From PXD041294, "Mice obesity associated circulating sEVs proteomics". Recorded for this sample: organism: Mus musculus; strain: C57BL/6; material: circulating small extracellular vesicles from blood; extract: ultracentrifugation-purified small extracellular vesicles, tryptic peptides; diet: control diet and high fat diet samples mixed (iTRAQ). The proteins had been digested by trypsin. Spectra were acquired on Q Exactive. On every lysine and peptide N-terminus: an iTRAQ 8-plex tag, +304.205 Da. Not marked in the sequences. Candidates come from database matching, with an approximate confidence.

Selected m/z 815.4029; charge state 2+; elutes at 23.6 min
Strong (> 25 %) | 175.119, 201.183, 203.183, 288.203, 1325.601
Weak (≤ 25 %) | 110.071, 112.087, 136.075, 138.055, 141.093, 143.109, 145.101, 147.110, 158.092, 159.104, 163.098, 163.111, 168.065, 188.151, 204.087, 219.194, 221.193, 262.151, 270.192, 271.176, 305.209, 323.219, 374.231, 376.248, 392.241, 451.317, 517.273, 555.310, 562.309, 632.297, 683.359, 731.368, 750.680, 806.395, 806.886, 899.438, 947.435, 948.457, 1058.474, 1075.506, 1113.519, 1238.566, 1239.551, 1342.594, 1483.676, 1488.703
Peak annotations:
imm. R-NH3	112.087
imm. Y	136.075
y1-NH3	158.092
y1	175.119
y2-H2O	270.192
y2-NH3	271.176
y2	288.203
b1	392.241
y4	517.273
b2	555.310
y5	632.297
b3	683.359
y6	731.368
parent-H2O(2+)	806.395
parent-NH3(2+)	806.886
b5	899.438
y8	947.435
y9-NH3	1058.474
y9	1075.506
b7	1113.519
y10	1238.566
b9-NH3	1325.601
b9	1342.594
Candidate: SYQTDVDNDLR
Assignment confidence: very high
Mods: only the fixed ones
Monoisotopic mass: 1628.7949 Da
Precursor mass error: -2.2 ppm
Bonds covered: 8 of 10
Neutral mass: 1628.791 Da
Residues the ladder does not order: T4-D5, N8-D9